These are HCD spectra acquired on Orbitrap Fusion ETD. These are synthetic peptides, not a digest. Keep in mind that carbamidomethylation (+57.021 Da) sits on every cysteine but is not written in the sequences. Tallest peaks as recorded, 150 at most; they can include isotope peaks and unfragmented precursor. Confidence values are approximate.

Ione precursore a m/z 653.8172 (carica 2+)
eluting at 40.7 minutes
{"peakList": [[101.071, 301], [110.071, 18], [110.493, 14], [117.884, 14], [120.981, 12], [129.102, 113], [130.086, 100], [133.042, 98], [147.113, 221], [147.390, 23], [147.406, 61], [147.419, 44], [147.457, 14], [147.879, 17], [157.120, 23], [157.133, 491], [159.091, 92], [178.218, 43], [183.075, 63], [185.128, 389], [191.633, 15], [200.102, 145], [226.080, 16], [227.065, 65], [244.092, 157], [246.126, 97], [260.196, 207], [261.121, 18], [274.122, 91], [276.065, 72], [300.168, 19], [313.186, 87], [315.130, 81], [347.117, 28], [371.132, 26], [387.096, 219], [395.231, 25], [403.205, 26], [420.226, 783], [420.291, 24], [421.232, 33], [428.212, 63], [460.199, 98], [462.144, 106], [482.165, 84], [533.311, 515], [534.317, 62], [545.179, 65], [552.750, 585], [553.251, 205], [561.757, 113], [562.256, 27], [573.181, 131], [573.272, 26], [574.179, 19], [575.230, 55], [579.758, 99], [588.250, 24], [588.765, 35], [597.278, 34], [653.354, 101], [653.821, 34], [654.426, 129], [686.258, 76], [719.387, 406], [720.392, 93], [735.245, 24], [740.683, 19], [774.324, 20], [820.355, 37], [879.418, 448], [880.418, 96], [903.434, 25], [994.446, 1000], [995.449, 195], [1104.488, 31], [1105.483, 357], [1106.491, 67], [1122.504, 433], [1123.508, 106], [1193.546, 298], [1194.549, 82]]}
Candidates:
1. LAQDCWLCLK (prob. 99%)
Formula: C57H91N15O16S2; Monoisotopic mass: 1305.6210 Da; Precursor error: -0.9 ppm; Share of listed intensity explained: 85%; Stretches of unproven order: none
Identified fragments:
147.113 y(1)
260.196 y(2)
420.226 y(3)
533.311 y(4)
719.387 y(5)
879.418 y(6)
994.446 y(7)
1122.504 y(8)
561.757 y(8)^2
1193.546 y(9)
597.278 y(9)^2
185.128 b(2)
313.186 b(3)
428.212 b(4)
588.250 b(5)
774.324 b(6)
129.102 y(1)-18
130.086 y(1)-17
403.205 y(3)-17
1104.488 y(8)-18
1105.483 y(8)-17
552.750 y(8)-18^2
588.765 y(9)-17^2
157.133 a(2)
653.821 precursor^2
200.102 int AQ
244.092 int QD
246.126 int LC-28
274.122 int LC
276.065 int DC
300.168 int WL
315.130 int AQD
347.117 int CW
460.199 int CWL
462.144 int DCW
575.230 int DCWL
101.071 immonium Q
133.042 immonium C(cam)
159.091 immonium W
421.232 y(3)+i
534.317 y(4)+i
553.251 y(8)-18^2+i
562.256 y(8)^2+i
720.392 y(5)+i
880.418 y(6)+i
995.449 y(7)+i
1106.491 y(8)-17+i
1123.508 y(8)+i
1194.549 y(9)+i